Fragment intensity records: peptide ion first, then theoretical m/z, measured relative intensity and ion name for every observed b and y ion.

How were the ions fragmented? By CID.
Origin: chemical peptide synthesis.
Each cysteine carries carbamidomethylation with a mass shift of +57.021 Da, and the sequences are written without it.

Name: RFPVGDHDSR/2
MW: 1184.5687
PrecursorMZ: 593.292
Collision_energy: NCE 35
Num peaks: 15
175.119 2 y(1)
262.151 77 y(2)
304.177 2 b(2)
462.720 2 b(8)^2
500.298 2 b(4)
514.237 39 y(4)
515.241 9 y(9)^2
557.319 1 b(5)
672.346 52 b(6)
686.285 1 y(6)
809.405 1 b(7)
882.406 5 y(8)
924.432 100 b(8)
1011.464 2 b(9)
1029.475 6 y(9)

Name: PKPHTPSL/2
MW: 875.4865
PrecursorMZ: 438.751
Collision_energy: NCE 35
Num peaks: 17
132.102 2 y(1)
219.134 7 y(2)
226.155 53 b(2)
316.187 44 y(3)
323.208 6 b(3)
326.177 1 y(6)^2
329.687 1 b(6)^2
373.203 26 b(7)^2
390.224 4 y(7)^2
417.234 38 y(4)
460.267 14 b(4)
554.293 3 y(5)
561.314 26 b(5)
651.346 100 y(6)
658.367 3 b(6)
745.399 4 b(7)
779.441 3 y(7)

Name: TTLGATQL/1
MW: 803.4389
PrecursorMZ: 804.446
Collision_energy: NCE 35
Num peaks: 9
260.160 4 y(2)
361.208 26 y(3)
432.245 9 y(4)
444.245 20 b(5)
489.267 20 y(5)
545.293 39 b(6)
602.351 100 y(6)
673.352 99 b(7)
703.398 3 y(7)

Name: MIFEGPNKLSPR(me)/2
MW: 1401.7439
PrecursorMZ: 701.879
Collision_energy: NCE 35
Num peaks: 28
245.132 12 b(2)
286.187 9 y(2)
364.724 1 y(6)^2
373.219 22 y(3)
392.200 12 b(3)
413.251 3 y(7)^2
441.761 54 y(8)^2
486.303 25 y(4)
506.283 21 y(9)^2
521.243 11 b(4)
559.289 2 b(10)^2
578.264 3 b(5)
579.817 90 y(10)^2
607.816 1 b(11)^2
614.398 8 y(5)
636.359 11 y(11)^2
675.317 4 b(6)
728.441 4 y(6)
789.360 2 b(7)
825.494 46 y(7)
882.516 100 y(8)
917.455 4 b(8)
1011.558 25 y(9)
1030.539 12 b(9)
1117.571 11 b(10)
1158.627 22 y(10)
1214.624 2 b(11)
1271.711 1 y(11)

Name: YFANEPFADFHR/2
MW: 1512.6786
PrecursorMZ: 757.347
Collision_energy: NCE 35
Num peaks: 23
311.139 7 b(2)
312.178 3 y(2)
382.176 4 b(3)
445.219 3 y(7)^2
459.246 9 y(3)
496.219 5 b(4)
509.741 2 y(8)^2
566.762 5 y(9)^2
574.273 11 y(4)
602.281 22 y(10)^2
625.262 20 b(5)
645.310 7 y(5)
675.815 11 y(11)^2
722.314 3 b(6)
792.379 4 y(6)
869.383 3 b(7)
889.432 100 y(7)
940.420 3 b(8)
1018.474 12 y(8)
1055.447 7 b(9)
1132.517 10 y(9)
1203.554 11 y(10)
1339.574 5 b(11)

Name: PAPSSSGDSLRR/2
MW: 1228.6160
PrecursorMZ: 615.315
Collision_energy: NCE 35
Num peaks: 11
175.119 2 y(1)
439.228 1 y(8)^2
482.744 1 y(9)^2
531.336 100 y(4)
566.789 7 y(11)^2
584.267 2 b(7)
699.294 19 b(8)
703.385 1 y(6)
790.417 1 y(7)
1055.512 8 b(11)
1061.533 2 y(10)

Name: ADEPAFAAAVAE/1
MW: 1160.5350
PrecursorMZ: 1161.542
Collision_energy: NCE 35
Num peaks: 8
531.277 2 y(6)
702.309 5 b(7)
773.346 9 b(8)
844.384 22 b(9)
846.436 6 y(9)
943.452 100 b(10)
975.478 2 y(10)
1014.489 56 b(11)

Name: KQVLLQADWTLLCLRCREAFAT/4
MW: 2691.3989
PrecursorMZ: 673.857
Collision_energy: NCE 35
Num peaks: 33
355.732 2 b(6)^2
356.229 2 b(3)
391.250 2 b(7)^2
448.764 3 b(8)^2
469.313 4 b(4)
541.803 5 b(9)^2
582.397 6 b(5)
592.327 5 b(10)^2
599.636 3 y(14)^3
637.978 3 y(15)^3
642.303 4 y(10)^2
648.869 5 b(11)^2
661.657 2 y(16)^3
698.845 12 y(11)^2
704.344 2 y(17)^3
710.456 3 b(6)
719.059 1 b(17)^3
742.038 20 y(18)^3
755.387 8 y(12)^2
762.073 1 b(18)^3
779.733 51 y(19)^3
781.493 4 b(7)
785.427 6 b(13)^2
805.911 11 y(13)^2
834.775 5 b(20)^3
841.969 1 b(14)^2
854.383 1 y(7)
858.454 100 b(21)^3
896.520 5 b(8)
898.950 6 y(14)^2
956.464 4 y(15)^2
991.982 5 y(16)^2
1112.554 13 y(18)^2

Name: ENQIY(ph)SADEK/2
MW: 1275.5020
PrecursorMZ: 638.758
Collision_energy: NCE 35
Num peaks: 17
244.093 2 b(2)
276.155 7 y(2)
372.151 5 b(3)
391.182 12 y(3)
453.186 1 y(7)^2
462.219 6 y(4)
485.235 7 b(4)
517.216 11 y(8)^2
549.251 55 y(5)
574.237 4 y(9)^2
728.265 3 b(5)
792.281 100 y(6)
886.334 1 b(7)
905.365 42 y(7)
1001.361 4 b(8)
1033.424 4 y(8)
1130.404 2 b(9)

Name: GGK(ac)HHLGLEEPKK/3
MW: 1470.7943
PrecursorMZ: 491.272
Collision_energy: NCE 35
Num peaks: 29
147.113 6 y(1)
251.155 1 y(4)^2
275.208 5 y(2)
280.140 5 b(5)^2
285.156 11 b(3)
336.682 23 b(6)^2
365.193 22 b(7)^2
372.261 37 y(3)
400.729 3 y(7)^2
422.215 39 b(4)
457.271 21 y(8)^2
486.257 17 b(9)^2
501.303 4 y(4)
525.801 12 y(9)^2
550.778 75 b(10)^2
559.274 18 b(5)
594.330 39 y(10)^2
599.304 21 b(11)^2
630.346 15 y(5)
663.352 100 b(12)^2
672.358 40 b(6)
679.383 9 y(11)^2
729.379 5 b(7)
743.430 9 y(6)
800.451 25 y(7)
842.463 7 b(8)
913.535 3 y(8)
971.506 9 b(9)
1100.548 32 b(10)